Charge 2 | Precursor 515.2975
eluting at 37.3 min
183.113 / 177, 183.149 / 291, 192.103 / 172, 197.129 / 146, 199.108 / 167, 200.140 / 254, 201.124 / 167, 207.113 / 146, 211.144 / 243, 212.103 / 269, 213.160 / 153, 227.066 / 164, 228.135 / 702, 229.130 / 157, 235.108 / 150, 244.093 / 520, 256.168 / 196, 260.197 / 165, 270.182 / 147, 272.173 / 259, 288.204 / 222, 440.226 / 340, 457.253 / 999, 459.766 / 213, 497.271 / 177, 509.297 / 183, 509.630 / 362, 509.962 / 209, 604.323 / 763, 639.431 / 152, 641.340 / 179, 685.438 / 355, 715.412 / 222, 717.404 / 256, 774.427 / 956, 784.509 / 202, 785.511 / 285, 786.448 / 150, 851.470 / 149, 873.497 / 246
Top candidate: GVVGLFPANR (99%)
Mods: none | Chemical formula: C47H76N14O12 | Theoretical neutral mass: 1028.5767 Da | Error: +3.6 ppm | Intensity explained: 35% | Cleavages seen: 5 of 9 | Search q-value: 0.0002 | Observed mass: 1028.580 Da | Residues whose order the peaks leave open: G1-V2, P7-R10
Assignments: y(4) 457.253, y(5) +F 604.323, y(6) +L 717.404, y(7) +G 774.427, y(8) +V 873.497, b(3) +GVV 256.168, y(4)-NH3 440.226, internal-VGL 270.182

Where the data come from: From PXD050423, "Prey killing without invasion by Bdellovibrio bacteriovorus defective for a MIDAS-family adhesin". Proteomics of empty E. coli prey bdelloplasts left after predation by a Bdellovibrio bacteriovorus mutant lacking the MIDAS adhesin gene bd0875. The aim was to show that predator proteins secreted during failed invasion remain in the dead prey. A single enriched sample was analysed. Recorded for this sample: organism: Escherichia coli prey with Bdellovibrio bacteriovorus predator; strain: B. bacteriovorus HD100 Δbd0875 on E. coli S17-1; material: empty bdelloplasts enriched by Percoll gradient; genotype: predator deletion of bd0875 (MIDAS adhesin). Enzyme used for proteolysis: trypsin. Spectra were acquired by HCD fragmentation; the instrument was Q Exactive.